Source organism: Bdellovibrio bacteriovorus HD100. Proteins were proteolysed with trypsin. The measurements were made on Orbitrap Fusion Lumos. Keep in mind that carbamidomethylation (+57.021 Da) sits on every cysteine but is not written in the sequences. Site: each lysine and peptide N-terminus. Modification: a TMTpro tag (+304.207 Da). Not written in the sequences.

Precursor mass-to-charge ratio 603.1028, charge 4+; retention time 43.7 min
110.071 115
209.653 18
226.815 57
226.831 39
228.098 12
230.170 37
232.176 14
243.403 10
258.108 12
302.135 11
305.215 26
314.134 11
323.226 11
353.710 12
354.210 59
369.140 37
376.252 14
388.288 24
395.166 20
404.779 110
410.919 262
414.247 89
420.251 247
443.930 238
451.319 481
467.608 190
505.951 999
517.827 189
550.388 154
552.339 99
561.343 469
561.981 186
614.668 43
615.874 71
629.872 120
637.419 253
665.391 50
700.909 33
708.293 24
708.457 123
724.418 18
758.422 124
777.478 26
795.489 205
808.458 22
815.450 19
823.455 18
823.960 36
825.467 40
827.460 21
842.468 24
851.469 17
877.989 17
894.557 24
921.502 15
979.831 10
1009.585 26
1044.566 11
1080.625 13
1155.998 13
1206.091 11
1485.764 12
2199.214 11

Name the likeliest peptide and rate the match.
1. AKPESHAADVSASVK | 99%

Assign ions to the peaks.
505.95 is b9+++, 451.32 is y1, 561.34 is b5++, 637.42 is y3, 420.25 is b6+++, 443.93 is b7+++, 795.49 is y5, 467.61 is b8+++, 517.83 is b4++, 550.39 is y2, 758.42 is b9++, 708.46 is y4, 629.87 is b6++, 110.07 is imm H, 404.78 is b2++, 552.34 is b5-H2O++, 665.39 is b7++, 700.91 is b8++, 305.22 is whole tag, 777.48 is y5-H2O, 1009.59 is y7, 842.47 is b11-H2O++, 894.56 is y6, 395.17 is int HAAD, 851.47 is b11++, 877.99 is b12-H2O++, 921.50 is b13-H2O++, 376.25 is b1, 1080.63 is y8, 258.11 is int AAD, 302.14 is int DVS, 314.13 is int PES

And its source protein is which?
GTP cyclohydrolase 1 (folE, Q6MK87), residues 21 to 35.